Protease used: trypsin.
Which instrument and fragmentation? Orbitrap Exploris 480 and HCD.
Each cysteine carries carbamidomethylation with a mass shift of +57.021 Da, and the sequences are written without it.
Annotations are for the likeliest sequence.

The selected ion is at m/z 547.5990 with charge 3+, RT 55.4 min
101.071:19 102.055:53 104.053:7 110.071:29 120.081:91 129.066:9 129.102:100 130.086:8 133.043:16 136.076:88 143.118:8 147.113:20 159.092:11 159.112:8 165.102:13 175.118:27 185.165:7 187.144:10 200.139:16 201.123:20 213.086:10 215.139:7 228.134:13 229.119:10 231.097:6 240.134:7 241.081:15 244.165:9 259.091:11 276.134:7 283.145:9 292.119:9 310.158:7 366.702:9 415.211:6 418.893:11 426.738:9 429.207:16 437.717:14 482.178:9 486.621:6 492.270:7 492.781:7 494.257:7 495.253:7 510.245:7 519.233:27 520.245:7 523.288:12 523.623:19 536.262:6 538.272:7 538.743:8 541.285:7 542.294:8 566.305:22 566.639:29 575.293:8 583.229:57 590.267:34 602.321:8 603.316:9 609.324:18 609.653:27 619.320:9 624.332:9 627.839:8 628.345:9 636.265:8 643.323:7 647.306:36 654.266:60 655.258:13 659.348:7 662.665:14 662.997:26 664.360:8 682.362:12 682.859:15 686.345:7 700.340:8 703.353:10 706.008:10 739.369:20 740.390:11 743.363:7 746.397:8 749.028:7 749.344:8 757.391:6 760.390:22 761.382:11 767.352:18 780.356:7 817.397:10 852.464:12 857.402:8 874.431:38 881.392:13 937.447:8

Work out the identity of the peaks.
175.12,y1
482.18,y3
583.23,y4
292.12,y4^2
654.27,y5
767.35,y6
881.39,y7
682.86,y11^2
647.31,b5
760.39,b6
874.43,b7
437.72,b7^2
494.26,b8^2
519.23,y4-CH4SO
590.27,y5-CH4SO
636.27,y5-H2O
703.35,y6-CH4SO
749.34,y6-H2O
817.40,y7-CH4SO
213.09,b2-CH4SO
743.36,b6-NH3
857.40,b7-NH3
429.21,b7-NH3^2
102.06,Imm-E
104.05,Imm-M
133.04,Imm-C(cam)

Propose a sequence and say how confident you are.
1) M[Oxidation]EKELINLATM[Oxidation]CR (99%)

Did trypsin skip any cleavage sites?
1 missed: after K3.